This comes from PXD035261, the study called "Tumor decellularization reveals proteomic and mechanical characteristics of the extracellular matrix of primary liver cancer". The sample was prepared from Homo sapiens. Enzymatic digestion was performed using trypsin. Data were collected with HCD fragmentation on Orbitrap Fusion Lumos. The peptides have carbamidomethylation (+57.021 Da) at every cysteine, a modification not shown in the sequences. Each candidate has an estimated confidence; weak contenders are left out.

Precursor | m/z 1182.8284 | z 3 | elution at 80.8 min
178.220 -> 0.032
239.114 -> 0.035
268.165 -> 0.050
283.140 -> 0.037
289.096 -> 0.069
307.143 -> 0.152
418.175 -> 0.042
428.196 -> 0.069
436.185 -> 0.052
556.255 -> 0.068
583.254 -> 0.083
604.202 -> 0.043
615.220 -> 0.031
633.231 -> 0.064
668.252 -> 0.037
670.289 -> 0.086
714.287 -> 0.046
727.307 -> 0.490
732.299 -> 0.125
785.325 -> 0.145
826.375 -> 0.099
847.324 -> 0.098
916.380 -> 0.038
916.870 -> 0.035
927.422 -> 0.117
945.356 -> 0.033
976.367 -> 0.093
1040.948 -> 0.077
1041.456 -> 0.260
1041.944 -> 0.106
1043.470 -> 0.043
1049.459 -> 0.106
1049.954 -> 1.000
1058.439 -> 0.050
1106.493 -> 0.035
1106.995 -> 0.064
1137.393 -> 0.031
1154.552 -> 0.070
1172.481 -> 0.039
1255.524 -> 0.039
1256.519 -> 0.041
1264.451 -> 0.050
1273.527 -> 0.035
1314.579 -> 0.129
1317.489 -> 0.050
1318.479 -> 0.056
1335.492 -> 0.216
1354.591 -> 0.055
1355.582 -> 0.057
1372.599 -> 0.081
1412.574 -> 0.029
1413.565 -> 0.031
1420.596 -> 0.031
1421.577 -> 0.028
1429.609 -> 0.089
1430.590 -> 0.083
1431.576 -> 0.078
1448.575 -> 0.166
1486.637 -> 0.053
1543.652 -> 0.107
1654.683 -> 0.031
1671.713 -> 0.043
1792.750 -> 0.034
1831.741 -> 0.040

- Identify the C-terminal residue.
  Lysine (K)

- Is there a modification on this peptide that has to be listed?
  Yes, specifically deamidation on N21.

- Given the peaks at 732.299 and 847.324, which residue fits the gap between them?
  The gap equals 115.025 and corresponds to aspartate (D), which has a residue mass of 115.027.

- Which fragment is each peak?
  y2: 307.143
y3: 436.185
y4: 583.254
y5: 670.289
y6: 727.307
y7: 826.375
y8: 927.422
y10: 1154.552
y11: 1314.579
y12: 1429.609
y13: 1486.637
y14: 1543.652
y15: 1671.713
y16: 1831.741
y16(2+): 916.380
y19(2+): 1049.954
y20(2+): 1106.493
b6: 633.231
b7: 732.299
b8: 847.324
b9: 976.367
b11: 1264.451
b12: 1335.492
b13: 1448.575
y3-H2O: 418.175
y12-NH3: 1412.574
y15-NH3: 1654.683
y19-H2O(2+): 1040.948
b6-H2O: 615.220
b7-H2O: 714.287
b12-H2O: 1317.489
internal-IPG: 268.165
internal-CQ: 289.096
internal-PGLC: 428.196
internal-PGLCQ: 556.255
y20(2+) M+1: 1106.995

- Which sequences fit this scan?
  * TGACQDVDECQAIPGLCQGGN(+0.98)CINTVGSFECK - 0.99